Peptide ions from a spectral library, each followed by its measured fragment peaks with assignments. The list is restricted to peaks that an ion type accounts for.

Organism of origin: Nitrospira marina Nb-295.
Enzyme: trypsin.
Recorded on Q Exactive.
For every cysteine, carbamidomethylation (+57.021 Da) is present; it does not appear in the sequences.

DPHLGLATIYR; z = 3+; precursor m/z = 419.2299
m=158.0927 h=5 <y1-NH3+>, m=175.1198 h=39 <y1+>
m=187.1441 h=25 <TI-CO internal>, m=197.1291 h=6 <TI-H2O internal>
m=215.1401 h=6 <TI internal>, m=223.1559 h=15 <HL-CO internal>
m=235.1192 h=35 <PH internal>, m=251.1507 h=19 <HL internal>
m=321.1571 h=25 <y2-NH3+>, m=332.1355 h=8 <b3-H2O+>
m=338.1834 h=100 <y2+>, m=348.2047 h=8 <PHL internal>
m=350.1462 h=18 <b3+>, m=405.2246 h=19 <PHLG internal>
m=451.2671 h=50 <y3+>, m=518.3063 h=7 <PHLGL internal>
m=520.2539 h=20 <b5+>, m=552.3170 h=73 <y4+>
m=605.3415 h=14 <y5-H2O+>, m=623.3521 h=16 <y5+>
m=633.3396 h=15 <b6+>, m=704.3737 h=8 <b7+>
m=775.4507 h=6 <y7-H2O+>
Assignment confidence: 99%